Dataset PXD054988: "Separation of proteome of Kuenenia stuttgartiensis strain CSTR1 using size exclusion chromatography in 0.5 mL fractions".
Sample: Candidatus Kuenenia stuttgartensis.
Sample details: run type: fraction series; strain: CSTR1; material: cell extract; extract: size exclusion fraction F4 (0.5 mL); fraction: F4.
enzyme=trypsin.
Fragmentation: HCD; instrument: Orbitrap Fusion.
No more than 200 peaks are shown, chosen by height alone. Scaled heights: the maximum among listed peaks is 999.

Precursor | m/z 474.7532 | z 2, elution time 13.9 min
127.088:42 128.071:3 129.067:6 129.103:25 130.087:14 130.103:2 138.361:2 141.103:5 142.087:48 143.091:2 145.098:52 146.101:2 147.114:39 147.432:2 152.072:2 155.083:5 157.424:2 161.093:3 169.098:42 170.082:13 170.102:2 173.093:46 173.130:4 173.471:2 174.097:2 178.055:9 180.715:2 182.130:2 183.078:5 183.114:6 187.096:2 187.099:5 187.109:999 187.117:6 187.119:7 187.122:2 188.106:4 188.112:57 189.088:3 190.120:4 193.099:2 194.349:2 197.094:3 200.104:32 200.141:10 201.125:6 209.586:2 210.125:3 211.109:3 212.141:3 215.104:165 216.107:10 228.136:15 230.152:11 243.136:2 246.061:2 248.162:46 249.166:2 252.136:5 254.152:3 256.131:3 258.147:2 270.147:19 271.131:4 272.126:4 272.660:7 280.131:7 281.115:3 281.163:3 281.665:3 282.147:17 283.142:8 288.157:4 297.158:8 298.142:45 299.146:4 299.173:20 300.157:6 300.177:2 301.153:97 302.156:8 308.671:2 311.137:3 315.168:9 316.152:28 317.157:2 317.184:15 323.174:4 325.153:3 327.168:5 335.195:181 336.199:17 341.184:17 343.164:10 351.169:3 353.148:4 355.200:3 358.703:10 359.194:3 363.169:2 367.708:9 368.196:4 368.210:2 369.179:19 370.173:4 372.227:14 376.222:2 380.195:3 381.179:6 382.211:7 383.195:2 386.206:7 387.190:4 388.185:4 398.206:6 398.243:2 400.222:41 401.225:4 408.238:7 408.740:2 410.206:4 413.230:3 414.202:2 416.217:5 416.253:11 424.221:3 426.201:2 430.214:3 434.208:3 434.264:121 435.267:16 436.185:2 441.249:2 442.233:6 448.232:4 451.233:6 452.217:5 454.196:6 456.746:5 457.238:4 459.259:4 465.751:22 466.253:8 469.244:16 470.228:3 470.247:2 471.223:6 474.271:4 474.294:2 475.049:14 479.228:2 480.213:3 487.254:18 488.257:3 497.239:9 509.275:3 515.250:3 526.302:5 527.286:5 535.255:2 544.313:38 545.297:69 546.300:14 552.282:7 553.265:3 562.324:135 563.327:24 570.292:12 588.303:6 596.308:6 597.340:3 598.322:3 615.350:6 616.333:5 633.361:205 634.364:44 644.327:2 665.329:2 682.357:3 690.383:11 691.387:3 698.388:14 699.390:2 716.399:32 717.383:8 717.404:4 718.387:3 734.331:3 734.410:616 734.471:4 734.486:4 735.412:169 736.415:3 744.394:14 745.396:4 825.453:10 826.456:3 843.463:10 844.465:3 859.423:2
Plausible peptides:
1) DVTAQVSTK: 0.99
Precursor error: -0.6 ppm
Share of listed intensity explained: 83%
Cleavages seen: 7 of 8
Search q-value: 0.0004
Organism: Kuenenia stuttgartiensis
Assignments:
187.11,a2
734.41,y7
633.36,y6
335.20,y3
735.41,y7 M+1
215.10,b2
562.32,y5
434.26,y4
301.15,internal-TAQ
545.30,y5-NH3
145.10,internal-TA-CO
248.16,y2
173.09,internal-TA
298.14,b3-H2O
634.36,y6 M+1
400.22,internal-VTAQ
147.11,y1
544.31,y5-H2O
716.40,y7-H2O
200.10,internal-AQ
316.15,b3
129.10,y1-H2O
563.33,y5 M+1
465.75,prec-H2O^2
299.17,internal-AQV
369.18,b4-H2O
487.25,a5
336.20,y3 M+1
435.27,y4 M+1
317.18,y6^2
228.14,internal-QV
130.09,y1-NH3
546.30,y5-NH3 M+1
230.15,y2-H2O
416.25,y4-H2O
200.14,internal-QV-CO
216.11,b2 M+1
358.70,y7-H2O^2
497.24,b5-H2O
367.71,y7^2
315.17,internal-QVS
283.14,internal-TAQ-H2O
297.16,internal-QVS-H2O
302.16,internal-TAQ M+1
717.38,y7-NH3
466.25,prec-H2O^2 M+1
408.24,y8-H2O^2
386.21,internal-AQVS
272.66,y5-H2O^2
596.31,b6-H2O
183.11,internal-VT-H2O
201.13,internal-VT
615.35,y6-H2O
416.22,internal-QVST
155.08,internal-TA-H2O
616.33,y6-NH3
717.40,y7-H2O M+1
173.13,internal-VT-CO
288.16,a3
299.15,b3-H2O M+1
401.23,internal-VTAQ M+1
387.19,b4
281.67,y5^2
359.19,y7-NH3^2
189.09,internal-ST
718.39,y7-NH3 M+1
515.25,b5
197.09,b2-H2O
161.09,internal-ST-CO
488.26,a5 M+1
736.42,y7 M+2
249.17,y2 M+1
368.21,y7^2 M+1
408.74,y8-H2O^2 M+1
308.67,y6-NH3^2
317.16,b3 M+1
146.10,internal-TA-CO M+1
174.10,internal-TA M+1
300.18,internal-AQV M+1